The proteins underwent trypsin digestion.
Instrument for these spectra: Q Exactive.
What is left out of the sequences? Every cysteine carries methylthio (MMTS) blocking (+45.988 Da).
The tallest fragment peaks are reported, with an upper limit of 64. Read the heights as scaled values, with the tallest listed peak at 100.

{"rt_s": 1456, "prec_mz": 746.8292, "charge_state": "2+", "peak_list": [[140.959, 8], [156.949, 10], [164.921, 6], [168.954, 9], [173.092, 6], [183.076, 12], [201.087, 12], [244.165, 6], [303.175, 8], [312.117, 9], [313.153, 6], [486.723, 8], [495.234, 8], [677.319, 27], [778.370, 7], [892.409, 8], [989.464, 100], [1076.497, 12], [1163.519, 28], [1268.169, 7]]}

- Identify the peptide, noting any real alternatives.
  EAESSPNTGSTEQR
Conf.: almost certain

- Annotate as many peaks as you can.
  303.175 y2 | 677.319 y6 | 778.370 y7 | 892.409 y8 | 989.464 y9 | 495.234 y9^2 | 1076.497 y10 | 1163.519 y11 | 201.087 b2 | 486.723 y9-NH3^2 | 183.076 b2-H2O | 312.117 b3-H2O | 173.092 a2

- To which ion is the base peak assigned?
  You are looking at y9 at m/z 989.464, which corresponds to the last 9 residues (PNTGSTEQR), charge 1+.

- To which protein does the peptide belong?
  Myosin tail region-interacting protein MTI1 (BBC1, P47068), residues 74 to 87.

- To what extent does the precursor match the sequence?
  The calculated m/z is 746.8291, so the error is +0.1 ppm.